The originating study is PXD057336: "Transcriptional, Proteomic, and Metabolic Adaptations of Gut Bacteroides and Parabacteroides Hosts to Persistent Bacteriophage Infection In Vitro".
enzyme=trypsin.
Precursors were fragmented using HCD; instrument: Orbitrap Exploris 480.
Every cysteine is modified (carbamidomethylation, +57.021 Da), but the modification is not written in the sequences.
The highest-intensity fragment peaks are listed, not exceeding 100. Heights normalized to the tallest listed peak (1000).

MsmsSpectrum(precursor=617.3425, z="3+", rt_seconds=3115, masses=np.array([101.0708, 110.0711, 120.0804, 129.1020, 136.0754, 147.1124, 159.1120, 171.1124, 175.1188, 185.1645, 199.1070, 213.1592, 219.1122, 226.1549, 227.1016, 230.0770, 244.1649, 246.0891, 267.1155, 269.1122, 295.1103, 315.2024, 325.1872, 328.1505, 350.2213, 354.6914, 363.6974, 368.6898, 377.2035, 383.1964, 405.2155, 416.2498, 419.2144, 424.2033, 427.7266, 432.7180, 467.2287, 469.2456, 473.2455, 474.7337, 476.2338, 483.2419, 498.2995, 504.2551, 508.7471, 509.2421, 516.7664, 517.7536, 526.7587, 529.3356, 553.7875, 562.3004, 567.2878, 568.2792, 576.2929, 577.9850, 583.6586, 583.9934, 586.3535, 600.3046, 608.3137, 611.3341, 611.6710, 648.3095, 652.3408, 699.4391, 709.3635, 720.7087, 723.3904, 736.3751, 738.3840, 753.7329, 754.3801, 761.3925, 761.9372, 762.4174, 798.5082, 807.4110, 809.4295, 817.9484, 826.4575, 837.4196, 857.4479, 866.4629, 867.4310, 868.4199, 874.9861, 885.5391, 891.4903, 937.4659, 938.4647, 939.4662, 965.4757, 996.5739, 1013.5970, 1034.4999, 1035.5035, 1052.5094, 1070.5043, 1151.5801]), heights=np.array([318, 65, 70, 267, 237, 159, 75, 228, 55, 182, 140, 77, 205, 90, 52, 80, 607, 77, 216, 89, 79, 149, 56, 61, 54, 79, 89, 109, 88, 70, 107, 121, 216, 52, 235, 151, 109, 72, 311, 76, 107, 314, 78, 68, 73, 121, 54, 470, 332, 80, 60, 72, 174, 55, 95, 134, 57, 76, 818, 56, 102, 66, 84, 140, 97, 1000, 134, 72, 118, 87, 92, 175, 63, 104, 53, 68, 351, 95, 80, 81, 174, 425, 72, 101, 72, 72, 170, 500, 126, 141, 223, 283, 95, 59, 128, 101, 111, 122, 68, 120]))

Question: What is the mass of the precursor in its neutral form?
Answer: 1849.006 Da. Working: subtract the proton mass 1.00728 from the m/z, then multiply by 3.

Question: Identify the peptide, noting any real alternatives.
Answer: {"TPERPAGQQSVIGLTAPK": "99%"}

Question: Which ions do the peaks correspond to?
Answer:
mz,ion
147.11,y1
244.16,y2
315.20,y3
416.25,y4
529.34,y5
586.35,y6
699.44,y7
350.22,y7++
798.51,y8
885.54,y9
1013.60,y10
761.94,y15++
826.46,y16++
874.99,y17++
583.66,y17+++
199.11,b2
328.15,b3
652.34,b6
709.36,b7
837.42,b8
419.21,b8++
965.48,b9
483.24,b9++
1052.51,b10
526.76,b10++
1151.58,b11
576.29,b11++
129.10,y1-H2O
226.15,y2-H2O
996.57,y10-NH3
498.30,y10-H2O++
817.95,y16-NH3++
467.23,b4-NH3
474.73,b9-NH3++
1034.50,b10-H2O
517.75,b10-H2O++
567.29,b11-H2O++
171.11,a2
809.43,a8
611.33,precursor-H2O+++
611.67,precursor-NH3+++
185.16,internal VI-CO
213.16,internal VI
227.10,internal PE
608.31,internal PERPAG
101.07,imm. Q
583.99,y17+++ isotope
1035.50,b10-H2O isotope